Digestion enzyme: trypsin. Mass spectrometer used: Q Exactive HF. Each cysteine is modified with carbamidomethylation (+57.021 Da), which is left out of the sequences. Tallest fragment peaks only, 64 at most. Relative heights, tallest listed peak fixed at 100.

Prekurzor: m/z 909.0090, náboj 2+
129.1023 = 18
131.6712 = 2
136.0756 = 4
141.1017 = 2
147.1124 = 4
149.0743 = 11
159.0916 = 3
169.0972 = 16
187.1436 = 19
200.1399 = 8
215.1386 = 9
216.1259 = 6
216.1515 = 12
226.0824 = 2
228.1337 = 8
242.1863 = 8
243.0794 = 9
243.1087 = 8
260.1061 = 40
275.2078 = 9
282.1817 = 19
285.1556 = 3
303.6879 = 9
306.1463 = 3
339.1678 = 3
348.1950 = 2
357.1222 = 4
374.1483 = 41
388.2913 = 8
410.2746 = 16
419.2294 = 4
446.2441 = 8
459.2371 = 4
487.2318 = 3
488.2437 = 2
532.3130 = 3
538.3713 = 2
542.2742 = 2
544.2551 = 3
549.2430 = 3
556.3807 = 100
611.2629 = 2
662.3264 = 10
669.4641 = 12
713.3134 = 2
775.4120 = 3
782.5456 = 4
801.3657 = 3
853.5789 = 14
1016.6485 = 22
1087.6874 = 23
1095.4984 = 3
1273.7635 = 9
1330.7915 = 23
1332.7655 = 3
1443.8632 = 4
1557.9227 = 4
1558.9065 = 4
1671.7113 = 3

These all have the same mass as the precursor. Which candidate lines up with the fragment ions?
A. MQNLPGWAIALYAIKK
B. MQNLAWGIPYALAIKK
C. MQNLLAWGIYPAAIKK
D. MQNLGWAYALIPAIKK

Which one? D, MQNLGWAYALIPAIKK. Matching the b and y ions to the spectrum gives 9 for A, 11 for B, 9 for C and 18 for D.

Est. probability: 99%
Assignments: y1 147.11, y2 275.21, y3 388.29, y5 556.38, y6 669.46, y7 782.55, y8 853.58, y9 1016.65, y10 1087.69, y11 1273.76, y12 1330.79, y13 1443.86, y14 1557.92, b2 260.11, b3 374.15, b4 487.23, b5 544.26, b7 801.37, y1-18 129.10, b2-17 243.08, b3-17 357.12, b6-17 713.31, a4 459.24, internal-PA-28 141.10, internal-PA 169.10, internal-NL-28 200.14, internal-NL 228.13, internal-IK 242.19, internal-QN 243.11, internal-IPA 282.18, internal-NLG 285.16, internal-AYA 306.15, internal-PAIK 410.27, internal-AYAL 419.23, imm(Y) 136.08, imm(W) 159.09